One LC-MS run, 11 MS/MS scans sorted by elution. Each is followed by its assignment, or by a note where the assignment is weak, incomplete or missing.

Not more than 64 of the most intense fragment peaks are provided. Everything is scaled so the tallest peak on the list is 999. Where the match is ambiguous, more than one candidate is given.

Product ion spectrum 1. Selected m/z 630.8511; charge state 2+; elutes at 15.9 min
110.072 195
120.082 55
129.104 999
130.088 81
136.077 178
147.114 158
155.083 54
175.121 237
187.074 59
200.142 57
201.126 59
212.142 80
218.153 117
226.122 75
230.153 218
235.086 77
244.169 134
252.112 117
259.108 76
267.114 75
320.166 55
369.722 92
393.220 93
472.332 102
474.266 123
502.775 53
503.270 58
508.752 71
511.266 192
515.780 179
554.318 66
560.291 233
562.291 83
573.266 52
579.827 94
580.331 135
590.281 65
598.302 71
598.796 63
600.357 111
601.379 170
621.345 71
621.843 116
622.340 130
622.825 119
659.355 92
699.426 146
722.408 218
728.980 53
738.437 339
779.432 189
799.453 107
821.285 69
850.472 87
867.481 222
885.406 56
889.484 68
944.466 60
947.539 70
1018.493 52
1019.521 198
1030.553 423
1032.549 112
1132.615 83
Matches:
* KLSQEITNEAK (confidence 90%)
Elemental formula: C53H93N15O20
Matched intensity: 21%
Neutral mass: 1259.688 Da
Fragment matches:
  129.104 y1-H2O
  130.088 y1-NH3
  147.114 y1
  201.126 y2-NH3
  218.153 y2
  562.291 y5
  621.843 parent-H2O(2+)
  622.340 parent-NH3(2+)

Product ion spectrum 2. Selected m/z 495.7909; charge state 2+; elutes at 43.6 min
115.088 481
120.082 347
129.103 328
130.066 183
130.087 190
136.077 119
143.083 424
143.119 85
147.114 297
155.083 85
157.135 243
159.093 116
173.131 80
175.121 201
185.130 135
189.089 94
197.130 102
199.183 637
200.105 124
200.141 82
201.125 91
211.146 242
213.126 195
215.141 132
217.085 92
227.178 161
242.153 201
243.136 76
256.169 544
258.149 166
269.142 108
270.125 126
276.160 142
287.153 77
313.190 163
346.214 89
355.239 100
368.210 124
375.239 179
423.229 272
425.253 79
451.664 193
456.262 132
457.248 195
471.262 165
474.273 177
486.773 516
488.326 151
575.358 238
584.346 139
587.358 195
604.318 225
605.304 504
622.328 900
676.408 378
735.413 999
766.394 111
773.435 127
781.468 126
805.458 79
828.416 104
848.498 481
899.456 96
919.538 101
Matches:
* AALIQAFEK (confidence 99%)
Elemental formula: C46H75N11O13
Matched intensity: 59%
Neutral mass: 989.567 Da
Fragment matches:
  115.088 a2
  120.082 F immonium
  129.103 y1-H2O
  130.087 y1-NH3
  143.083 b2
  147.114 y1
  157.135 internal AL-CO
  185.130 internal AL
  199.183 internal LI-CO
  200.105 internal QA
  227.178 internal LI
  242.153 internal IQ
  256.169 b3
  258.149 y2-H2O
  276.160 y2
  313.190 internal IQA
  355.239 internal LIQ
  368.210 y6(2+)
  423.229 y3
  604.318 y5-H2O
  605.304 y5-NH3
  622.328 y5
  735.413 y6
  848.498 y7
  919.538 y8

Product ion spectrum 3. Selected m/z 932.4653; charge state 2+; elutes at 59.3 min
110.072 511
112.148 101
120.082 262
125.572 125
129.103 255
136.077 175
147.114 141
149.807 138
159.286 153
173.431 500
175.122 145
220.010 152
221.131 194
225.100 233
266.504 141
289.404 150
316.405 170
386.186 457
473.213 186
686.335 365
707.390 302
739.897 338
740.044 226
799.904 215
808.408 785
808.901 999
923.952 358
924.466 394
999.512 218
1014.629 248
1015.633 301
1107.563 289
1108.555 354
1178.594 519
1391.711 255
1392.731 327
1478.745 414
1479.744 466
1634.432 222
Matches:
* TFHSGGVAGVEDITGGFGR (confidence 90%)
Elemental formula: C81H122N24O27
Matched intensity: 51%
Neutral mass: 1862.916 Da
Fragment matches:
  110.072 H immonium
  120.082 F immonium
  175.122 y1
  221.131 a2
  225.100 internal HS
  386.186 b3
  473.213 b4
  686.335 b7
  707.390 y7
  799.904 y17-NH3(2+)
  808.408 y17(2+)
  923.952 parent-NH3(2+)
  1107.563 y11
  1178.594 y12
  1391.711 y15
  1478.745 y16
  1479.744 y16 isotope

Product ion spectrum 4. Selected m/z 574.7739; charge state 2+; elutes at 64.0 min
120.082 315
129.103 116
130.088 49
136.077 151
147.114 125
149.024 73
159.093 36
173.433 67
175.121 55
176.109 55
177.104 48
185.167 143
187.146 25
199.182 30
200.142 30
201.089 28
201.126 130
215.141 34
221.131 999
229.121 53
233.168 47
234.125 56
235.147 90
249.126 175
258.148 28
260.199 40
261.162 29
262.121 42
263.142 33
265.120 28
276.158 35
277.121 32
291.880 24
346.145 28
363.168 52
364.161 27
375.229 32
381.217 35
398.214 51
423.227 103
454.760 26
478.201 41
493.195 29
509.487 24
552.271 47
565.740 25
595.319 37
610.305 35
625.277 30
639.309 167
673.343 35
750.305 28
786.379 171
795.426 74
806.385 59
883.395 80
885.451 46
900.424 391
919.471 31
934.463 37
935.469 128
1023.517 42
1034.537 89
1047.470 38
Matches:
* TFNFSEFEK (confidence 99%)
Elemental formula: C54H73N11O17
Matched intensity: 59%
Neutral mass: 1147.533 Da
Fragment matches:
  120.082 F immonium
  129.103 y1-H2O
  130.088 y1-NH3
  147.114 y1
  221.131 a2
  234.125 internal FN-CO
  249.126 b2
  258.148 y2-H2O
  262.121 internal FN
  276.158 y2
  277.121 internal EF
  346.145 b3-NH3
  363.168 b3
  423.227 y3
  478.201 internal NFSE
  493.195 internal SEFE
  552.271 y4
  639.309 y5
  786.379 y6
  883.395 y7-NH3
  900.424 y7
  1047.470 y8

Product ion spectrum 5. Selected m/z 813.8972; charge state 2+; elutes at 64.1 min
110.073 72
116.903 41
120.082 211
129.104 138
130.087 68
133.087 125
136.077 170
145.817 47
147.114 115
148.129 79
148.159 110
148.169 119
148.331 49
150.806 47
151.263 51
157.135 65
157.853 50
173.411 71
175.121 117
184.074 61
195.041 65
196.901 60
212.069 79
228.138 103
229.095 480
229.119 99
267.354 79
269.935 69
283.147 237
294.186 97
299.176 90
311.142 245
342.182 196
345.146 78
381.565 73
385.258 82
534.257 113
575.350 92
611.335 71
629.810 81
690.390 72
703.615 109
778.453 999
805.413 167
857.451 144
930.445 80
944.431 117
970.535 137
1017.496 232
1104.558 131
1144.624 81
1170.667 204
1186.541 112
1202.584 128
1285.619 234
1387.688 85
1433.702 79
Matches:
* NNIVEINDYEEFK (confidence 90%)
Elemental formula: C72H107N17O26
Matched intensity: 27%
Neutral mass: 1625.780 Da
Fragment matches:
  120.082 F immonium
  129.104 y1-H2O
  130.087 y1-NH3
  136.077 Y immonium
  147.114 y1
  212.069 b2-NH3
  229.095 b2
  294.186 y2
  342.182 b3
  534.257 y4-H2O
  1186.541 y9
  1285.619 y10

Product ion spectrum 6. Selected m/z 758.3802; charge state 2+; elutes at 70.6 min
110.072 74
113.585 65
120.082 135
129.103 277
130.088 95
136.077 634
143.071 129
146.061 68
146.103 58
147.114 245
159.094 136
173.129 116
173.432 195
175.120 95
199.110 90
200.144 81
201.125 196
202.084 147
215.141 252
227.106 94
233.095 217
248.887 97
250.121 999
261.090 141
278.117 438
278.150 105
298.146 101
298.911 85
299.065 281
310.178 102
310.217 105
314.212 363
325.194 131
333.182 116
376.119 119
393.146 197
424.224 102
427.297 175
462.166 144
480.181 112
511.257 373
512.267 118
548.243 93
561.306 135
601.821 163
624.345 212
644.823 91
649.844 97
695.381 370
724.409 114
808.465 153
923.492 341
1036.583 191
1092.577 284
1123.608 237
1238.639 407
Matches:
* NYDSLDIALSNYK (confidence 99%)
Elemental formula: C67H102N16O24
Matched intensity: 59%
Neutral mass: 1514.746 Da
Fragment matches:
  129.103 y1-H2O
  130.088 y1-NH3
  136.077 Y immonium
  147.114 y1
  173.129 internal SL-CO
  201.125 internal SL
  202.084 internal SN
  250.121 a2
  261.090 b2-NH3
  278.117 b2
  310.178 y2
  376.119 b3-NH3
  393.146 b3
  424.224 y3
  462.166 b4-H2O
  480.181 b4
  511.257 y4
  624.345 y5
  695.381 y6
  808.465 y7
  923.492 y8
  1036.583 y9
  1123.608 y10
  1238.639 y11

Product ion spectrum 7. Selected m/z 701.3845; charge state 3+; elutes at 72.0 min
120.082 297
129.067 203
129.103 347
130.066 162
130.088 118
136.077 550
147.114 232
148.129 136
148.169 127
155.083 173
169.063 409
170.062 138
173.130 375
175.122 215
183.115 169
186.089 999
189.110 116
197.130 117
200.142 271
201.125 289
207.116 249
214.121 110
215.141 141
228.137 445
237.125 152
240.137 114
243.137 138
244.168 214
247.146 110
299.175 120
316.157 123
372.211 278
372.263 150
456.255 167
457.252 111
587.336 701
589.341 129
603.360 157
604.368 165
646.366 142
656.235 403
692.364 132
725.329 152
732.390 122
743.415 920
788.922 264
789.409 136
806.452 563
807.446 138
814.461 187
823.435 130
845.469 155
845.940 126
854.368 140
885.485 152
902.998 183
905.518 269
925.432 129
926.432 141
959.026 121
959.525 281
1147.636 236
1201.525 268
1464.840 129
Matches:
* GQLNINSEVEIVGFTEKPK (confidence 99%)
Elemental formula: C93H152N24O31
Matched intensity: 31%
Neutral mass: 2101.132 Da
Fragment matches:
  120.082 F immonium
  129.103 y1-H2O
  130.088 y1-NH3
  147.114 y1
  169.063 b2-NH3
  186.089 b2
  244.168 y2
  299.175 b3
  372.263 y3
  732.390 y6-NH3
  788.922 y14(2+)
  806.452 y7
  845.469 y15(2+)
  905.518 y8
  959.026 y17(2+)
  1147.636 y10

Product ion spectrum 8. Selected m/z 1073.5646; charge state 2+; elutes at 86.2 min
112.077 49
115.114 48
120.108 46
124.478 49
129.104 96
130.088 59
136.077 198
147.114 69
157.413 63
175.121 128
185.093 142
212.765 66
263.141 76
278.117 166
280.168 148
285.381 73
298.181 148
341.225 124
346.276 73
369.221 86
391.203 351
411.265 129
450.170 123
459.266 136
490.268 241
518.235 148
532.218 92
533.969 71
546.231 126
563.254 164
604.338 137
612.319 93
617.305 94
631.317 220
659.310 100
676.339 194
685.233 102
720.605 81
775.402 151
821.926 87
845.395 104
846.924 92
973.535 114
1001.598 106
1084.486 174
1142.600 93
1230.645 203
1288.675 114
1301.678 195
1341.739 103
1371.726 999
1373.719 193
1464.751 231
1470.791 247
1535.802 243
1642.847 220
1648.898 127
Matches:
* GDYNLLVPDQNLSISEGAIK (confidence 90%)
Elemental formula: C94H152N24O33
Matched intensity: 39%
Neutral mass: 2145.115 Da
Fragment matches:
  129.104 y1-H2O
  130.088 y1-NH3
  136.077 Y immonium
  147.114 y1
  341.225 internal NLL
  391.203 internal YNL
  450.170 b4
  546.231 b5-NH3
  563.254 b5
  604.338 y6
  659.310 b6-NH3
  676.339 b6
  775.402 b7
  1142.600 y11-NH3
  1371.726 y13
  1470.791 y14

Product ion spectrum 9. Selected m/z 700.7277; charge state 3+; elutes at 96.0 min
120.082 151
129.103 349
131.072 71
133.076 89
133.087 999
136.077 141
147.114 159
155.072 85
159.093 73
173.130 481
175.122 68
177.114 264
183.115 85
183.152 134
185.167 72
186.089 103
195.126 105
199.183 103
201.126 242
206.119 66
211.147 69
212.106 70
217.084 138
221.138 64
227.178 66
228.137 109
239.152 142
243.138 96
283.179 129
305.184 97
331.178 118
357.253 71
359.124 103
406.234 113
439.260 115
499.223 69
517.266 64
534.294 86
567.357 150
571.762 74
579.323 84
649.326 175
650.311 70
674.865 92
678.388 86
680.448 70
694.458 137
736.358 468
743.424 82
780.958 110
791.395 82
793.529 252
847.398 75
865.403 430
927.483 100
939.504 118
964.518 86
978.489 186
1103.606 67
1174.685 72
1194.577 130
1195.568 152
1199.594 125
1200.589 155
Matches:
* ILKPLEVISELESDQTGTK (confidence 99%)
Elemental formula: C92H158N22O33
Matched intensity: 33%
Neutral mass: 2099.161 Da
Fragment matches:
  129.103 y1-H2O
  147.114 y1
  199.183 a2
  227.178 b2
  305.184 y3
  406.234 y4
  439.260 internal PLEV
  517.266 y5-NH3
  534.294 y5
  649.326 y6
  694.458 b6
  736.358 y7
  793.529 b7
  847.398 y8-H2O
  865.403 y8
  978.489 y9
  1194.577 y11

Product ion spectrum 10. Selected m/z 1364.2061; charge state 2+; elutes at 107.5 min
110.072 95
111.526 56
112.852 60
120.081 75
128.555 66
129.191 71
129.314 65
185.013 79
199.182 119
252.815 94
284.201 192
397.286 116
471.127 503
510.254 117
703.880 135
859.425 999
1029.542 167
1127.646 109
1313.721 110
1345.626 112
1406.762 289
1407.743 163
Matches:
* IIGILDSDANPDFVDLGIPANDDSIK (confidence 60%)
Neutral mass: 2726.398 Da
Fragment matches:
  120.081 F immonium
  199.182 a2
  284.201 b3
  397.286 b4
  859.425 y8
  1029.542 y10

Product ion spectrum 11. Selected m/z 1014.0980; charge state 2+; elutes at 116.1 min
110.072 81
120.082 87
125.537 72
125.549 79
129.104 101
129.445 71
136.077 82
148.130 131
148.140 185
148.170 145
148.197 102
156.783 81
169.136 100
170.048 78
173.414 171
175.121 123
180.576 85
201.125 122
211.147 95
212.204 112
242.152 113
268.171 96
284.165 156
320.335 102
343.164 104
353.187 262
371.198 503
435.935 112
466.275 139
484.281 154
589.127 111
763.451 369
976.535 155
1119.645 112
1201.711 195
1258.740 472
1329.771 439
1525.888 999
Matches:
* STISLPVAGPFTGVVVDVLR (confidence 90%)
Elemental formula: C93H155N23O27
Matched intensity: 57%
Neutral mass: 2026.181 Da
Fragment matches:
  120.082 F immonium
  175.121 y1
  201.125 internal IS
  211.147 internal LP
  268.171 internal PVA
  284.165 b3-H2O
  371.198 b4-H2O
  484.281 b5-H2O
  763.451 y15(2+)
  1201.711 y11
  1258.740 y12
  1329.771 y13
  1525.888 b16

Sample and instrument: Peptides were produced with trypsin as the protease. Instrument and fragmentation method: Orbitrap Fusion, HCD.